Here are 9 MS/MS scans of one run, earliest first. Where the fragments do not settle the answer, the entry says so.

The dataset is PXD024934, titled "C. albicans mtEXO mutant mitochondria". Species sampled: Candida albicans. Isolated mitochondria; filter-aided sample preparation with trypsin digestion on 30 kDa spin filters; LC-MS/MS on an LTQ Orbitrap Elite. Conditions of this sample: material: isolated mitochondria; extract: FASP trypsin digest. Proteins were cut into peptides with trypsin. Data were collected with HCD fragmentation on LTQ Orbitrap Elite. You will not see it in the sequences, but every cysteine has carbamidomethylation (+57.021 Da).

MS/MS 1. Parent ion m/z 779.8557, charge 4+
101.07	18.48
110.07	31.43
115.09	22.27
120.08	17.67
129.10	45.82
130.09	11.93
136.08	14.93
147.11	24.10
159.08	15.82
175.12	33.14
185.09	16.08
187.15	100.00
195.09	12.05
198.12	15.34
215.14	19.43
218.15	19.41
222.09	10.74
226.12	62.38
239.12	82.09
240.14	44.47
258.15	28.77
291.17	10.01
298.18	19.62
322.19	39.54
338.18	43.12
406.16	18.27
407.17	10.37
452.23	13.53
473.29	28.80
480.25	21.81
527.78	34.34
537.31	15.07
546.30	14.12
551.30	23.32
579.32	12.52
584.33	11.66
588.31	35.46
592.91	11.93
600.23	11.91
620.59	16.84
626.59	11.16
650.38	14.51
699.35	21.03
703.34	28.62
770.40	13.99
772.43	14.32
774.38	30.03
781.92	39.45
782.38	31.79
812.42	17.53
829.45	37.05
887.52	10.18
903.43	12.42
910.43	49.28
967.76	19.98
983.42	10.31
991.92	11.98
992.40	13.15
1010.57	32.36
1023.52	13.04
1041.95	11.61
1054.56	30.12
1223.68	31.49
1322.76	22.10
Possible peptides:
1. TIPQGDSDIDGNGHGTHCAGTIGSNDYGVAK at M+2 (prob. 45%)
2. TIPQGDSDIDGN[Deamidated]GHGTHCAGTIGSNDYGVAK at M+1 (prob. 10%)
Fragment ions, assuming the first: 187.15 [a2], 910.43 [y9], 129.10 [y1-H2O], 240.14 [int IGS-H2O], 110.07 [imm. H], 258.15 [int IGS], 147.11 [y1], 480.25 [b5-NH3], 215.14 [b2], 218.15 [y2], 101.07 [imm. Q], 537.31 [y5], 136.08 [imm. Y], 1023.52 [y10], 130.09 [y1-NH3], 600.23 [int PQGDSD]

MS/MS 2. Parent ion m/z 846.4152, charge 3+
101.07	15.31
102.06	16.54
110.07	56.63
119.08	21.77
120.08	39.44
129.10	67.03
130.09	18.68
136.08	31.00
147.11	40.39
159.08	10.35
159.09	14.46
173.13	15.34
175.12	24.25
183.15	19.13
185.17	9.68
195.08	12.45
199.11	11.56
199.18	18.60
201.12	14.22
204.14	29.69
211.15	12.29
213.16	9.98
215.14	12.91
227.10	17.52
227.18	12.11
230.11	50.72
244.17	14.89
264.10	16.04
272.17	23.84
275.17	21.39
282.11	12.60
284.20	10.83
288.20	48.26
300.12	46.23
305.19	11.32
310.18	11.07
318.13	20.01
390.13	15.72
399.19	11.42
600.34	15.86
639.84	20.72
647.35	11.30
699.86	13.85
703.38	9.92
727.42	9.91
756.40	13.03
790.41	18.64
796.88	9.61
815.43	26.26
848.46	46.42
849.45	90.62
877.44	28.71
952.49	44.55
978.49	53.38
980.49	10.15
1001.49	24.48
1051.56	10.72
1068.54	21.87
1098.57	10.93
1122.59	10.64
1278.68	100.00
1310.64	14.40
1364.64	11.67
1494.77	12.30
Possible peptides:
1. ILYSHLCNPEESLTSSNVSDIR at M+3 (prob. 90%)
Elemental formula: C107H172N30O39S
Theoretical neutral mass: 2533.2119 Da
Protein: Aconitate hydratase, mitochondrial (ACO2, A0A1D8PT27)
Organism: Candida albicans
Fragment ions: 110.07 [imm. H], 978.49 [y9], 288.20 [y2], 136.08 [imm. Y], 877.44 [y8], 1001.49 [b8], 175.12 [y1], 790.41 [y7], 199.18 [a2], 102.06 [imm. E], 227.18 [b2], 703.38 [y6], 727.42 [b6]

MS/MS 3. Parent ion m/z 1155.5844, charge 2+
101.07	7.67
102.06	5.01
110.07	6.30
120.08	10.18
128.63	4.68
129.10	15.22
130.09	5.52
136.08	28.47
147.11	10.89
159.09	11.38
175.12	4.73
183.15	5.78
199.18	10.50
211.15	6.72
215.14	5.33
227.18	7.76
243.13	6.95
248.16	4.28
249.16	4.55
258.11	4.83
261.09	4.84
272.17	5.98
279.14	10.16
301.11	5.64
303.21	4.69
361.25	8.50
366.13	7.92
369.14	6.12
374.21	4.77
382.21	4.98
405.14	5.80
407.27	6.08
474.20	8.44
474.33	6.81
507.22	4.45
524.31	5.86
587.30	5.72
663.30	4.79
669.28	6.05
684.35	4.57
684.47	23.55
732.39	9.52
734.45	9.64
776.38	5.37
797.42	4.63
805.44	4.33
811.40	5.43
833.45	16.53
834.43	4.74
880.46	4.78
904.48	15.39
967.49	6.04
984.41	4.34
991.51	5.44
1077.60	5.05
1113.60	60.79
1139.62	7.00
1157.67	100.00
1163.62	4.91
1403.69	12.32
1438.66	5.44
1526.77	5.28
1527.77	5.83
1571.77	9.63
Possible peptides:
1. SDYVGFIEN[Deamidated]GIPGGGIATGAEGVK at M+1 (prob. 60%)
2. SDYVGFIENGIPGGGIATGAEGVK at M+2 (prob. 25%)
Protein: Peptide hydrolase (APE3, A0A1D8PI95)
Organism: Candida albicans
Fragment ions, assuming the first: 1113.60 [y13], 136.08 [imm. Y], 129.10 [y1-H2O], 147.11 [y1], 120.08 [imm. F], 732.39 [y8], 366.13 [b3], 1527.77 [y17], 130.09 [y1-NH3], 102.06 [imm. E], 382.21 [int PGGGI], 258.11 [int GAE], 303.21 [y3]

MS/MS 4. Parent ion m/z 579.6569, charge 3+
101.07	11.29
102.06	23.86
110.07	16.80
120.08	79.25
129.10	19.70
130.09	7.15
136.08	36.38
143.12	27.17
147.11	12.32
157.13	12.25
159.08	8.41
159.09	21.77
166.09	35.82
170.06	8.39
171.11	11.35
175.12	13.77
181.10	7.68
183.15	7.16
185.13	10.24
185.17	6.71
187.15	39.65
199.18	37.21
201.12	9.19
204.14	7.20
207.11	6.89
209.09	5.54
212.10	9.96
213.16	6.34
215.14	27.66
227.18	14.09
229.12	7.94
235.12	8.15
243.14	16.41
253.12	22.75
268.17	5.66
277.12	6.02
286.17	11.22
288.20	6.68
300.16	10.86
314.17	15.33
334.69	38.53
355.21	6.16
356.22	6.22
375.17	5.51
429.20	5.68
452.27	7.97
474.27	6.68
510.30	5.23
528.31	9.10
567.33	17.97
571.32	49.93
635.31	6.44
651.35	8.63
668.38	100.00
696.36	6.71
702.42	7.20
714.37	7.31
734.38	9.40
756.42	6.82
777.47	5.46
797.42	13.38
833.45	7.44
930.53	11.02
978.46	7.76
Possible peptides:
1. TLLEAIDAIEPPTRPT (prob. 90%)
Elemental formula: C77H129N19O26
Theoretical neutral mass: 1735.9356 Da
Mass error: +7.6 ppm
Protein: Elongation factor 1-alpha 1 (TEF1, P0CY35)
Organism: Candida albicans
Fragment ions: 668.38 [y6], 571.32 [y5], 187.15 [a2], 334.69 [y6²⁺], 215.14 [b2], 102.06 [y1-H2O], 314.17 [int LEA], 797.42 [y7], 286.17 [y5²⁺], 300.16 [int AID], 528.31 [b5], 651.35 [y6-NH3], 452.27 [int PPTR], 756.42 [b7], 696.36 [y13-H2O²⁺], 474.27 [y4], 356.22 [int LLE], 429.20 [int EAID], 510.30 [b5-H2O]

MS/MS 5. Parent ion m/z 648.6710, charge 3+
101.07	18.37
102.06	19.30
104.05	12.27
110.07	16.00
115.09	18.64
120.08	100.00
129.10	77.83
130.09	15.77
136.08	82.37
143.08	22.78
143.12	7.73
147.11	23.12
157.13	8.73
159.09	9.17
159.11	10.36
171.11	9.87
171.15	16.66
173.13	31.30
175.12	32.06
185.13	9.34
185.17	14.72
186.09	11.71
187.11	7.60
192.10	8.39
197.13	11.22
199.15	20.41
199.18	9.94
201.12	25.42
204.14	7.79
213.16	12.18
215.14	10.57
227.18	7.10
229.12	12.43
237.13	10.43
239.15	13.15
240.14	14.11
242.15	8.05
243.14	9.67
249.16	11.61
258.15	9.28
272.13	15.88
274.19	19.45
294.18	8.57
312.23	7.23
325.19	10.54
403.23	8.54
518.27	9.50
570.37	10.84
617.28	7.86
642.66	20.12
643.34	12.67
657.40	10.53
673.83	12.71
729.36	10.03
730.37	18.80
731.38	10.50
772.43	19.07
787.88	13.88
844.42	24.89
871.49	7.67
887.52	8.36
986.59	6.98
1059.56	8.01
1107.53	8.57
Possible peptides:
1. QKLDLISFFTGGPDEVR with a sodium ion in place of a proton (+21.982 Da) (unlocalised) (prob. 75%)
Fragment ions: 120.08 [imm. F], 175.12 [y1], 844.42 [y15²⁺], 642.66 [precursor-H2O³⁺], 274.19 [y2], 102.06 [imm. E], 730.37 [y13²⁺], 101.07 [a1], 240.14 [b2-NH3], 787.88 [y14²⁺], 239.15 [b2-H2O], 673.83 [y12²⁺], 403.23 [y3], 617.28 [y11²⁺]

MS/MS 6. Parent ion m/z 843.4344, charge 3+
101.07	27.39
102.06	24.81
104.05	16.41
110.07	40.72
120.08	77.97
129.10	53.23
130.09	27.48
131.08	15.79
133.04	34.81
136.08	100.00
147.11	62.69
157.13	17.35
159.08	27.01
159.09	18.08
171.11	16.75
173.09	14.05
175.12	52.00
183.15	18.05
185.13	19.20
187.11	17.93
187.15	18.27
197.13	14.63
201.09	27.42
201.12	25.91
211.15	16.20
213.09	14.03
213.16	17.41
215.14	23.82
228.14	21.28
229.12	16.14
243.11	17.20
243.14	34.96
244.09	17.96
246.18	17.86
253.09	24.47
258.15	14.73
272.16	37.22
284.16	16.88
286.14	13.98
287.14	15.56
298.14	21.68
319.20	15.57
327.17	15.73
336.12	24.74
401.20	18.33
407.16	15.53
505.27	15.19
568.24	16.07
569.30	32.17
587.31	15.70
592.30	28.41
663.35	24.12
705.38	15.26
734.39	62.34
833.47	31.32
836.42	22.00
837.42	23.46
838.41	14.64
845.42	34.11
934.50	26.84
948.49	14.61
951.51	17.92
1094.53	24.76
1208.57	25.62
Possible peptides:
1. SALESVLVDGYALNCTVASQAMVK at M+2 (prob. 99%)
Elemental formula: C108H180N28O37S2
Theoretical neutral mass: 2525.2506 Da
Protein: T-complex protein 1 subunit alpha (TCP1, Q59QB7)
Organism: Candida albicans
Fragment ions: 136.08 [imm. Y], 147.11 [y1], 734.39 [y7], 129.10 [y1-H2O], 272.16 [b3], 133.04 [imm. C(cam)], 569.30 [b6-H2O], 833.47 [y8], 130.09 [y1-NH3], 101.07 [imm. Q], 159.08 [b2], 934.50 [y9], 1208.57 [y11], 102.06 [imm. E], 1094.53 [y10], 336.12 [int DGY], 663.35 [y6], 401.20 [b4], 246.18 [y2], 104.05 [imm. M], 131.08 [a2], 587.31 [b6], 287.14 [int ASQ], 407.16 [int DGYA], 258.15 [int VAS]

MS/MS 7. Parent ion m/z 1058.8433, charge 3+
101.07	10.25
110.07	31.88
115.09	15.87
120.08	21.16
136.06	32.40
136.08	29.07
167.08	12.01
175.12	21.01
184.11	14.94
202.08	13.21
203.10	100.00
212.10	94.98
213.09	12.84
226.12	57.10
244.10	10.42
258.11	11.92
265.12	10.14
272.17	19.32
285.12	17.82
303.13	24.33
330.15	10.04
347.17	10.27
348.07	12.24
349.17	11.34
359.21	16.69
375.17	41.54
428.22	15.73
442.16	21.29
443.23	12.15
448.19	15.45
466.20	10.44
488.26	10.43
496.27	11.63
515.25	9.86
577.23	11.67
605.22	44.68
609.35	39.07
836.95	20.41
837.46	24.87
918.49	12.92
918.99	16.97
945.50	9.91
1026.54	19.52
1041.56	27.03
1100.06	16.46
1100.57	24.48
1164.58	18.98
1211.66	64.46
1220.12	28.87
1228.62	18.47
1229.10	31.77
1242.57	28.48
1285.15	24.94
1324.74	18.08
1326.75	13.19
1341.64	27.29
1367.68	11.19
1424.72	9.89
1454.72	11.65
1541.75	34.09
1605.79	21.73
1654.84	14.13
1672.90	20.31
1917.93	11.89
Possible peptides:
1. DDPNYIQEFSEYPNHIGLGLFDIHSPR at M+1 (prob. 98%)
Elemental formula: C144H205N37O45
Theoretical neutral mass: 3172.4890 Da
Protein: 5-methyltetrahydropteroyltriglutamate--homocysteine methyltransferase (MET6, P82610)
Organism: Candida albicans
Fragment ions: 1211.66 [y11], 605.22 [b5], 375.17 [int PNY], 609.35 [y5], 110.07 [imm. H], 136.08 [imm. Y], 1220.12 [y21-NH3²⁺], 1041.56 [y9], 1285.15 [y22²⁺], 837.46 [y15²⁺ iso1], 1100.57 [y19²⁺ iso1], 442.16 [b4], 120.08 [imm. F], 175.12 [y1], 836.95 [y15²⁺], 1672.90 [y15], 1026.54 [y18²⁺], 272.17 [y2], 1164.58 [y20²⁺], 1228.62 [y21²⁺], 1324.74 [y12], 918.99 [y16²⁺ iso1], 359.21 [y3], 1100.06 [y19²⁺], 918.49 [y16²⁺], 577.23 [a5], 496.27 [y4], 349.17 [int PNH], 488.26 [int PNYI], 101.07 [imm. Q]

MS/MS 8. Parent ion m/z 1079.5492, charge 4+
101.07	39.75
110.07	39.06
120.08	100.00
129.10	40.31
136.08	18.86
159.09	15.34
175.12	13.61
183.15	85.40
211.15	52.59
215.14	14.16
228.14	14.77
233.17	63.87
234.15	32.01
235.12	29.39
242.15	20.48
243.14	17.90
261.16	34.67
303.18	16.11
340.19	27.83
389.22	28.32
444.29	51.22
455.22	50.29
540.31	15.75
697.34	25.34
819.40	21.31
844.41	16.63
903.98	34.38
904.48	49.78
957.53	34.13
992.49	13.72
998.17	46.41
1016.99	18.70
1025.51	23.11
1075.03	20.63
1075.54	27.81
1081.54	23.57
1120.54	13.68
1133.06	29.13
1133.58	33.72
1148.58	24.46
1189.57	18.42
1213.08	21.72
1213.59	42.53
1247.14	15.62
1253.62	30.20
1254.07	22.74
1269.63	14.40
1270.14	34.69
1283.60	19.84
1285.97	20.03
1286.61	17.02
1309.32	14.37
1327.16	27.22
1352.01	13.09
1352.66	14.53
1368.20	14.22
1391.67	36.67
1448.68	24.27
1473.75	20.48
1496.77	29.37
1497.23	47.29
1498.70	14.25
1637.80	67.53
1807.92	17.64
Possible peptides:
1. FLQADEGAEYDKVIEINLSELEPHVN[Deamidated]GPFTPDLSTPISK at M+1 (prob. 70%)
2. FLQADEGAEYDKVIEIN[Deamidated]LSELEPHVNGPFTPDLSTPISK at M+1 (prob. 10%)
3. FLQADEGAEYDKVIEINLSELEPHVNGPFTPDLSTPISK at M+2 (prob. 5%)
Protein: Aconitate hydratase, mitochondrial (ACO2, A0A1D8PT27)
Organism: Candida albicans
Fragment ions, assuming the first: 120.08 [imm. F], 233.17 [a2], 444.29 [y4], 904.48 [y17²⁺], 129.10 [y1-H2O], 101.07 [imm. Q], 110.07 [imm. H], 261.16 [b2], 957.53 [y9], 1133.58 [y21²⁺], 234.15 [y2], 1133.06 [b20²⁺], 389.22 [b3], 340.19 [int LEP], 1448.68 [b13-H2O], 1081.54 [y20-NH3²⁺], 1025.51 [y19²⁺], 1075.03 [precursor-NH3⁴⁺], 136.08 [imm. Y], 1807.92 [y17], 1247.14 [y23²⁺], 1309.32 [y36³⁺], 1368.20 [y25²⁺], 1352.01 [y37³⁺]

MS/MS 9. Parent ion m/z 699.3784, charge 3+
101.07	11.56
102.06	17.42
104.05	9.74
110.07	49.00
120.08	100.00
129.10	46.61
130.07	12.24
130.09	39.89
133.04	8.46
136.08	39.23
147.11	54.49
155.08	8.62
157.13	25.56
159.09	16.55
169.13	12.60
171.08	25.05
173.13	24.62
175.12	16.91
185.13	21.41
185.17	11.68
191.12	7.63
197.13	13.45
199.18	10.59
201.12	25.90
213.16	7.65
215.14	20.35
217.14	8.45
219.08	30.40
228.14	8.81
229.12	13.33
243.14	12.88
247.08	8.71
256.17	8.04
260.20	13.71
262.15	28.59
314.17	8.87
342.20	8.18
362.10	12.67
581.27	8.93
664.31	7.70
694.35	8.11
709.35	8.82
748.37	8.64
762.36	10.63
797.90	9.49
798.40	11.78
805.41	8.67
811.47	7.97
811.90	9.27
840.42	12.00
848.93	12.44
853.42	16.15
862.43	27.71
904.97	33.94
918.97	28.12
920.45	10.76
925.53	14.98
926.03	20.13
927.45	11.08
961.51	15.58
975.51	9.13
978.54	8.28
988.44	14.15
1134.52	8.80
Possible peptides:
1. DMDIVREEIFGPVVTLIK with a sodium ion in place of a proton (+21.982 Da); the site is not settled (prob. 90%)
Protein: Aldehyde dehydrogenase (NAD(P)(+)) (ALD5, A0A1D8PGT5)
Organism: Candida albicans
Fragment ions: 120.08 [imm. F], 147.11 [y1], 129.10 [y1-H2O], 130.09 [y1-NH3], 219.08 [a2], 918.97 [b16²⁺], 862.43 [b15²⁺], 926.03 [y16²⁺ iso1], 102.06 [imm. E], 853.42 [b15-H2O²⁺], 925.53 [y16²⁺], 260.20 [y2], 362.10 [b3], 762.36 [b13²⁺], 104.05 [imm. M], 811.90 [b14²⁺], 975.51 [b17²⁺], 247.08 [b2], 811.47 [y14²⁺], 664.31 [b11²⁺]